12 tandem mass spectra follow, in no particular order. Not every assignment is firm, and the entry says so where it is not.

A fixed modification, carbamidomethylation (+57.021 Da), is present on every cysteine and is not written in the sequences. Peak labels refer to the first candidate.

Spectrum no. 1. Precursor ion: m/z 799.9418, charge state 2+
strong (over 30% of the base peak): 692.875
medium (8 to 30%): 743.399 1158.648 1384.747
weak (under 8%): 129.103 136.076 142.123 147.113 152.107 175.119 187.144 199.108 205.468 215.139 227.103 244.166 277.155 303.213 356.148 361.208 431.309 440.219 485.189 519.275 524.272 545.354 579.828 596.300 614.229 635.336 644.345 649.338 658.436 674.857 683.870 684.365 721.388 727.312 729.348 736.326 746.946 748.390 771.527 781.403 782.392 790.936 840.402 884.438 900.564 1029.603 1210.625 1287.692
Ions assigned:
175.119	y1
187.144	a2
199.108	internal TP
215.139	b2
227.103	internal PE
303.213	y2
356.148	internal PEE
431.309	y3
485.189	internal PEEE
545.354	y4
579.828	y9++
614.229	internal PEEEE
644.345	y10++
658.436	y5
683.870	y11-H2O++
684.365	y11-NH3++
692.875	y11++
727.312	internal PEEEEI
743.399	y12++
771.527	y6
790.936	parent-H2O++
900.564	y7
1029.603	y8
1158.648	y9
1287.692	y10
1384.747	y11
Rank 1: LTPEEEEILNKKR (99%)
Formula: C69H119N19O24; Share of listed intensity explained: 84%; Bond coverage: 12 of 12; From protein: Small ribosomal subunit protein eS8 (RPS8, P62241); Order not shown by the fragments: none

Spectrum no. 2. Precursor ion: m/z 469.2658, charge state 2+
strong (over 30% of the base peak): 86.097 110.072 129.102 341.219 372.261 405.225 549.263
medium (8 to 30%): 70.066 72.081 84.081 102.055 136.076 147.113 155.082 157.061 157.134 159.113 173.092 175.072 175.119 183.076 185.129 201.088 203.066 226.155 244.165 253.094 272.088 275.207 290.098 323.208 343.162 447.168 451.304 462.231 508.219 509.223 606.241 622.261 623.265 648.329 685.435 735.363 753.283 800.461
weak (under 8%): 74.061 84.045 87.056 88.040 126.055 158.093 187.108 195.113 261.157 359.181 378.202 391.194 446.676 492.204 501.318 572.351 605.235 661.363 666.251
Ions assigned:
70.066	imm(P)
74.061	imm(T)
84.081	imm(K-NH3)
86.097	imm(L/I)
88.040	imm(D)
110.072	imm(H)
158.093	y1-NH3
175.119	y1
253.094	b2
501.318	y4
572.351	y5
685.435	y6
800.461	y7
Rank 1: HDLAPTKR (99%)
Formula: C40H68N14O12; Share of listed intensity explained: 27%; Bond coverage: 5 of 7; From protein: Leukocyte receptor cluster member 8 (LENG8, Q96PV6); Order not shown by the fragments: P5-K7

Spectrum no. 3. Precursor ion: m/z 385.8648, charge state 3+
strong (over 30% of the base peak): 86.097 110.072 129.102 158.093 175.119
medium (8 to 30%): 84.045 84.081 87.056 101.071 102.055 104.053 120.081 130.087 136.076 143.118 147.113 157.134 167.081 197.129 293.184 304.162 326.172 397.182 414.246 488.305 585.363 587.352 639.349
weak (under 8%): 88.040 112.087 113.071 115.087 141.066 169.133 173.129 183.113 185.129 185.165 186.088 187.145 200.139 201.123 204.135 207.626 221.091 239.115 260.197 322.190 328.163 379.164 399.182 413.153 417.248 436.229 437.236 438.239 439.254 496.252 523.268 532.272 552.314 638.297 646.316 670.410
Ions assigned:
84.045	imm(E-H2O)
86.097	imm(L/I)
87.056	imm(N)
88.040	imm(D)
102.055	imm(E)
110.072	imm(H)
112.087	imm(R-NH3)
158.093	y1-NH3
175.119	y1
239.115	b2
304.162	y2
397.182	b4
417.248	y3
532.272	y4
646.316	y5
Rank 1: HTASINDLER (99%)
Formula: C47H78N16O18; Share of listed intensity explained: 39%; Bond coverage: 7 of 9; From protein: RecQ-like DNA helicase BLM (BLM, P54132); Order not shown by the fragments: H1-T2, A3-S4

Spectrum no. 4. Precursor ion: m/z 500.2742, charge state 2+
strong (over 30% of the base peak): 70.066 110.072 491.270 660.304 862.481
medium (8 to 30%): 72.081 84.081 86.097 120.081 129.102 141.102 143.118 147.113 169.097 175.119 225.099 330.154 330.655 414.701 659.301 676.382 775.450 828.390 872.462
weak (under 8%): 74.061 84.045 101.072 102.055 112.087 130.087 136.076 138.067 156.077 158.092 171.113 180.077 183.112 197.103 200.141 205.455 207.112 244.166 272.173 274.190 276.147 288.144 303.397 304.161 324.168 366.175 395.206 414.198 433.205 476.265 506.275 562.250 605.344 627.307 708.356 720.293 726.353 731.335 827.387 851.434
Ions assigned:
72.081	imm(V)
74.061	imm(T)
110.072	imm(H)
112.087	imm(R-NH3)
143.118	internal VA-CO
158.092	y1-NH3
171.113	internal VA
175.119	y1
197.103	a2
225.099	b2
274.190	y2
324.168	b3
395.206	b4
476.265	b5-H2O
491.270	parent-H2O++
506.275	y4
605.344	y5
676.382	y6
708.356	b7-H2O
775.450	y7
862.481	y8
Rank 1: HSVAVMTVR (99%)
Formula: C42H74N14O12S; Share of listed intensity explained: 47%; Bond coverage: 7 of 8; From protein: Serine/threonine-protein kinase RIO1 (RIOK1, Q9BRS2); Order not shown by the fragments: M6-T7

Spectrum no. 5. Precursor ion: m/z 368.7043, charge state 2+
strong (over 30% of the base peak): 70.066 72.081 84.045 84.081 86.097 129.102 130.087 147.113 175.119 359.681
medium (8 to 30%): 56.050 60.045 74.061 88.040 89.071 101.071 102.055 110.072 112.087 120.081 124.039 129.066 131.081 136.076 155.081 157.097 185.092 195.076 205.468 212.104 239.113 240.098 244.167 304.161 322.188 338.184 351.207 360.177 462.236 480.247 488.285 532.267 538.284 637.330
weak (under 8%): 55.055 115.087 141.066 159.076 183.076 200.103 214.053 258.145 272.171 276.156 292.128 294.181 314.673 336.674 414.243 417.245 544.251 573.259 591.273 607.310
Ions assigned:
72.081	imm(V)
84.045	imm(Q-NH3)
84.081	imm(K-NH3)
101.071	imm(Q)
129.102	a2
130.087	y1-NH3
136.076	imm(Y)
147.113	y1
157.097	b2
292.128	internal GAY
573.259	b6-NH3
637.330	y6
Rank 1: VGAYQAK (75%)

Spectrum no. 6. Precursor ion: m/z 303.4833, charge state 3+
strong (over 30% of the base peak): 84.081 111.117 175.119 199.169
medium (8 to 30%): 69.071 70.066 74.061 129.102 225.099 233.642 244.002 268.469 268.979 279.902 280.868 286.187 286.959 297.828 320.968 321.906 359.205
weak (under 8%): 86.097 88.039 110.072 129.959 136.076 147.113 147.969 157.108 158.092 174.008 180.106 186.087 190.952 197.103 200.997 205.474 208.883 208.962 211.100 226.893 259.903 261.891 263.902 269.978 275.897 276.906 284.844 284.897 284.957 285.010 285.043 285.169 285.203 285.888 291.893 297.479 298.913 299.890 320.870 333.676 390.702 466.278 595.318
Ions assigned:
70.066	imm(P)
74.061	imm(T)
110.072	imm(H)
157.108	y1-H2O
158.092	y1-NH3
175.119	y1
180.106	y3++
197.103	a2
225.099	b2
297.479	parent-H2O+++
333.676	y6-H2O++
359.205	y3
Rank 1: SHSHTPSR (80%)

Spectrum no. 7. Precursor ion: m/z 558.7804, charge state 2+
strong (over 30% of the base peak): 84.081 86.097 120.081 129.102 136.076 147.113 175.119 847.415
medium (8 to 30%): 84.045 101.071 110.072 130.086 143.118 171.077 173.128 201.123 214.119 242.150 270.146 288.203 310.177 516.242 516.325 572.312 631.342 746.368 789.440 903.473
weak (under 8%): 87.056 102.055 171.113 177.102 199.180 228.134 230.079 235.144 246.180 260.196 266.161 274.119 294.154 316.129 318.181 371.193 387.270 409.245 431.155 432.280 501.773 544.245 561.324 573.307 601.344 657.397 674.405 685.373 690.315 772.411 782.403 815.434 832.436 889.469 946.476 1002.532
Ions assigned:
84.045	imm(E-H2O)
86.097	imm(L/I)
102.055	imm(E)
171.077	b2
175.119	y1
242.150	a3
270.146	b3
288.203	y2
371.193	b4
387.270	y3
631.342	y5
746.368	y6
847.415	y7
946.476	y8
Rank 1: (+42.01)-GAVTDDEVIR (99%)
Formula: C46H77N13O19; Share of listed intensity explained: 38%; Bond coverage: 7 of 9; From protein: THO complex subunit 7 (THOC7, Q6I9Y2); Order not shown by the fragments: G1-A2, D6-E7

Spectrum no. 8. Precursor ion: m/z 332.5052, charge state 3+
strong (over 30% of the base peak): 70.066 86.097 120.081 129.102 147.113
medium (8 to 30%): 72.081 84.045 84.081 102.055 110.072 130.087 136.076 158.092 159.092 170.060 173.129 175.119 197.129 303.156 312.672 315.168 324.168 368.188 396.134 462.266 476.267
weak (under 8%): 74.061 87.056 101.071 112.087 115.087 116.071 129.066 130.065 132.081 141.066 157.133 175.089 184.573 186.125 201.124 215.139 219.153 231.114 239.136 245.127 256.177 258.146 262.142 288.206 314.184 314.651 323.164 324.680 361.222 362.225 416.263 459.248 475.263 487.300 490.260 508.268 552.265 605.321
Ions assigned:
74.061	y1++
84.045	imm(E-H2O)
84.081	imm(K-NH3)
86.097	imm(L/I)
102.055	a1
120.081	imm(F)
129.102	y1-H2O
130.087	y1-NH3
147.113	y1
215.139	a2
239.136	y4++
262.142	y2
312.672	y5++
368.188	y6-H2O++
459.248	y4-H2O
Rank 1: ELEFSKDK (80%)

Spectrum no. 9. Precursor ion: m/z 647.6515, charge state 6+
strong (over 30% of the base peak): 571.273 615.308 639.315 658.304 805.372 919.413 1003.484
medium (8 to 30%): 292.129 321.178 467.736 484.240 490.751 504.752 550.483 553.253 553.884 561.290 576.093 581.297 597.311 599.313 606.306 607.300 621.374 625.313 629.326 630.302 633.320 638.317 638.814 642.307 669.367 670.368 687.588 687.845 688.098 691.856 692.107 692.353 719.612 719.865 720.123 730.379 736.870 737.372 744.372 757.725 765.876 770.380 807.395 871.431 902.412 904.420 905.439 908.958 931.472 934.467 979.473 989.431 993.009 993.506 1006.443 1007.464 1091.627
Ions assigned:
321.178	y3
484.240	y4
504.752	b9++
553.253	y5-H2O
561.290	b10++
571.273	y5
606.306	b17+++
658.304	y6
737.372	b21+++
744.372	b14++
805.372	y7
871.431	b8
908.958	b17++
919.413	y8
989.431	y9-NH3
993.009	b19++
993.506	b19++ M+1
1006.443	y9
Rank 1: SFENKPPAHIAASHLSEPAKPAHSQNQSNFSSYSSK (90%)
Formula: C169H254N50O56; Share of listed intensity explained: 41%; Bond coverage: 14 of 35; From protein: Tight junction protein 1 (TJP1, Q07157); Order not shown by the fragments: S1-A8, A11-H14, L15-E17, P18-A19, K20-P21, A22-Q27, S34-K36

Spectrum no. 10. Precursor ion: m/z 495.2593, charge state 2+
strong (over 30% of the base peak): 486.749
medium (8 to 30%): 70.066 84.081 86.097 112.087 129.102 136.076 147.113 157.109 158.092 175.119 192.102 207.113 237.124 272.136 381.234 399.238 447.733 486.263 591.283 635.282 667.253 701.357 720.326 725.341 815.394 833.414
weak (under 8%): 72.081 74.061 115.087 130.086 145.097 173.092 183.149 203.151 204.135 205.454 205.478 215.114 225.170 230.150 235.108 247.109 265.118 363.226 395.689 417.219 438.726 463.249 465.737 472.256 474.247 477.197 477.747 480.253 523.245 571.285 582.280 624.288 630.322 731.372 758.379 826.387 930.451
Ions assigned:
86.097	imm(L/I)
112.087	imm(R-NH3)
157.109	y1-H2O
158.092	y1-NH3
175.119	y1
215.114	y2-NH3
272.136	y3-NH3
399.238	b3
417.219	y5
486.263	b4
486.749	parent-NH3++
591.283	y7
630.322	b6
701.357	b7
720.326	y8
758.379	b8
815.394	b9
833.414	y9
Rank 1: RLESSGAGGR (99%)
Formula: C38H68N16O15; Share of listed intensity explained: 44%; Bond coverage: 9 of 9; From protein: Myeloid leukemia factor 2 (MLF2, Q15773); Order not shown by the fragments: none

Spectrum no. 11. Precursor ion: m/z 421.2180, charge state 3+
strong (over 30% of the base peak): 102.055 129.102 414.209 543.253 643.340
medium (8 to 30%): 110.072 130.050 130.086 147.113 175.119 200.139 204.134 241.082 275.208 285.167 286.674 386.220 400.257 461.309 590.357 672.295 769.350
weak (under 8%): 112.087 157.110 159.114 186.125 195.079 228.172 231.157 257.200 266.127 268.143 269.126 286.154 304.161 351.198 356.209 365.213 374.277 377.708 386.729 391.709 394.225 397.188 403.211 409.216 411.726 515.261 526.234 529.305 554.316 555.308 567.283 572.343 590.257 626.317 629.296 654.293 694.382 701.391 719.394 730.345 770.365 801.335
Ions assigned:
102.055	imm(E)
112.087	imm(R-NH3)
129.102	y1-H2O
130.086	y1-NH3
147.113	y1
231.157	y4++
268.143	b2-NH3
275.208	y2
285.167	b2
286.674	y5-H2O++
351.198	y6-H2O++
374.277	y3
414.209	b3
461.309	y4
515.261	a4
543.253	b4
572.343	y5-H2O
590.357	y5
672.295	b5
719.394	y6
801.335	b6
Rank 1: RQEEEESVKK (99%)
Formula: C51H88N16O21; Share of listed intensity explained: 61%; Bond coverage: 8 of 9; From protein: YTH domain-containing family protein 2 (YTHDF2, Q9Y5A9); Order not shown by the fragments: R1-Q2

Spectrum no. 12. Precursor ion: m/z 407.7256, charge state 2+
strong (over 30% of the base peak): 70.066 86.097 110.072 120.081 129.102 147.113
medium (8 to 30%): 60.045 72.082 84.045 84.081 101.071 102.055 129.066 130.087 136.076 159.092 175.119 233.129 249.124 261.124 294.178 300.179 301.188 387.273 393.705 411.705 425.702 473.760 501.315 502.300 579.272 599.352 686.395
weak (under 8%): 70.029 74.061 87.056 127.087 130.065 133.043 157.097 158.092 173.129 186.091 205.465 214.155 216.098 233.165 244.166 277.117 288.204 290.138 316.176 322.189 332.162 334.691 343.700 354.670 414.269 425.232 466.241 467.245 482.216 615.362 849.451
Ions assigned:
60.045	imm(S)
70.066	imm(P)
72.082	imm(V)
86.097	imm(L/I)
101.071	a2
129.066	b2
158.092	y1-NH3
175.119	y1
216.098	b3
288.204	y2
300.179	y5++
334.691	y6-H2O++
387.273	y3
502.300	y4
599.352	y5
Rank 1: AGSPDVLR (99%)
Formula: C34H59N11O12; Share of listed intensity explained: 36%; Bond coverage: 6 of 7; From protein: Zinc finger protein 740 (ZNF740, Q8NDX6); Order not shown by the fragments: A1-G2

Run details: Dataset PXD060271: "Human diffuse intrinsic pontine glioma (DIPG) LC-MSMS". Sample from Homo sapiens. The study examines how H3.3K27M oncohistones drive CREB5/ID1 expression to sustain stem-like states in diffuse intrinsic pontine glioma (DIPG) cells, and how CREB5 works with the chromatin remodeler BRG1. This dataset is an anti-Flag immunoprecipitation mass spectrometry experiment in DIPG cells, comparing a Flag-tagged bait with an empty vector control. Cleaved with trypsin. Mass spectrometer: Q Exactive HF. Fragmentation method: HCD.